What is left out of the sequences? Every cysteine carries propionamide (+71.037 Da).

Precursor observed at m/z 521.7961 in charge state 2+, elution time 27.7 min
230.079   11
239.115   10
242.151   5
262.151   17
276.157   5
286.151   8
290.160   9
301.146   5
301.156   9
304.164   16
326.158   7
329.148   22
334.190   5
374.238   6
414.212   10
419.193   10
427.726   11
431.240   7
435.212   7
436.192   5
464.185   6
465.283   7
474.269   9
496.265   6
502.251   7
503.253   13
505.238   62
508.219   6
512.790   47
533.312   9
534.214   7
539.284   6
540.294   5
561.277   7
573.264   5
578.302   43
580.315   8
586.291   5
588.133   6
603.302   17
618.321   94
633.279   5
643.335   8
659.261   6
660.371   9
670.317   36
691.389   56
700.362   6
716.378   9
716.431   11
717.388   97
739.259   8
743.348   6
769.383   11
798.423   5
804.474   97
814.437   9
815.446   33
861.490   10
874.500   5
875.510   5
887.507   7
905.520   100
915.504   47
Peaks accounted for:
ion	m/z
y4	431.240
y5	578.302
y6	691.389
y7	804.474
y8	905.520
b2	239.115
b4	465.283
y4-NH3	414.212
y5-NH3	561.277
y8-H2O	887.507
b3-H2O	334.190
parent-H2O^2	512.790
First choice: HTLIFNAAR [99%]
PTMs: none | Elemental formula: C47H75N15O12 | Precursor error: +5.4 ppm | Matched intensity: 35% | Precursor neutral mass: 1041.578 Da | Cleavage: one end was not made by the enzyme | Stretches of unproven order: N6-R9

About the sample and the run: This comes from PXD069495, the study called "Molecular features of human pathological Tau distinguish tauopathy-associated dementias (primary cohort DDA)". In terms of species, the sample is from Homo sapiens. Experimental condition: material: cerebral cortex; clinical group: chronic traumatic encephalopathy; extract: sarkosyl-insoluble fraction. Proteolysis was carried out with trypsin. Measurements were performed with timsTOF Pro as the instrument.